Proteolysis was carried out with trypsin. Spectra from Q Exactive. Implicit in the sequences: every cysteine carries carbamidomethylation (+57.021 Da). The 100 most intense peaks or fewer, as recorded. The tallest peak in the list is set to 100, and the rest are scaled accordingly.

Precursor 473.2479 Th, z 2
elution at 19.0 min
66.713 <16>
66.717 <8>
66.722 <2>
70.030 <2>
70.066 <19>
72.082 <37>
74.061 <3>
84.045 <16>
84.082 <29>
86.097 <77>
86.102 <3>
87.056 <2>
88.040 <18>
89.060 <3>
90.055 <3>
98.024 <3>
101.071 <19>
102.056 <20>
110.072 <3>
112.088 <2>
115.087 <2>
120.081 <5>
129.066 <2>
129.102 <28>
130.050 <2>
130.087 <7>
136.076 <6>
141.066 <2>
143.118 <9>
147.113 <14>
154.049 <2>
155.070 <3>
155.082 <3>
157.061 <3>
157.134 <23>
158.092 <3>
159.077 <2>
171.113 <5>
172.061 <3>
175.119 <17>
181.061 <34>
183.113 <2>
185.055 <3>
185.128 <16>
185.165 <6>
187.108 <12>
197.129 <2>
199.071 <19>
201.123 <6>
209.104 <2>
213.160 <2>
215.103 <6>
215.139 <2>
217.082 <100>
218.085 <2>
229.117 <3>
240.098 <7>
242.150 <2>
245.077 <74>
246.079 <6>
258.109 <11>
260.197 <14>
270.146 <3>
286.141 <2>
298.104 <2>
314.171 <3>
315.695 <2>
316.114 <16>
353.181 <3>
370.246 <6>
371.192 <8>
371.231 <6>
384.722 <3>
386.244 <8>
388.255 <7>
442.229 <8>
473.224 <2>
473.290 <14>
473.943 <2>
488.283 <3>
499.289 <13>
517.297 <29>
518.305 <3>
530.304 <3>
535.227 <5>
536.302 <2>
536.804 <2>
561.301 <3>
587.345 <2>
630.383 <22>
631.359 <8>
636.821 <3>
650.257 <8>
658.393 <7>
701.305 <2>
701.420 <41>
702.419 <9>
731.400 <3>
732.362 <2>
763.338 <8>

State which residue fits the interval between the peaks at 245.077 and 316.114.
Spacing 71.037 -> alanine (A), residue mass 71.037.

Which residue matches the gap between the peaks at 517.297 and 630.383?
The gap comes to 113.086. The residue that fits is leucine or isoleucine (L/I), residue mass 113.084.

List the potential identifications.
DEAIEQLK 0.99

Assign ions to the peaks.
147.113 -> y1, 260.197 -> y2, 388.255 -> y3, 517.297 -> y4, 630.383 -> y5, 315.695 -> y5++, 701.420 -> y6, 245.077 -> b2, 316.114 -> b3, 129.102 -> y1-H2O, 130.087 -> y1-NH3, 370.246 -> y3-H2O, 371.231 -> y3-NH3, 499.289 -> y4-H2O, 298.104 -> b3-H2O, 88.040 -> a1, 217.082 -> a2, 157.134 -> int. AI-CO, 185.128 -> int. AI, 240.098 -> int. EQ-H2O, 242.150 -> int. QL, 258.109 -> int. EQ, 314.171 -> int. EAI, 353.181 -> int. IEQ-H2O, 371.192 -> int. IEQ, 442.229 -> int. AIEQ, 84.045 -> Imm-E-H2O, 84.082 -> Imm-K-NH3, 86.097 -> Imm-L/I, 101.071 -> Imm-Q, 102.056 -> Imm-E, 218.085 -> a2 isotope, 246.079 -> b2 isotope, 702.419 -> y6 isotope

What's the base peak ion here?
For m/z 217.082, the assignment is a2: the first 2 residues (DE), charge 1+, minus CO.

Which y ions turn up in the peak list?
y1, y2, y3, y4, y5 and y6.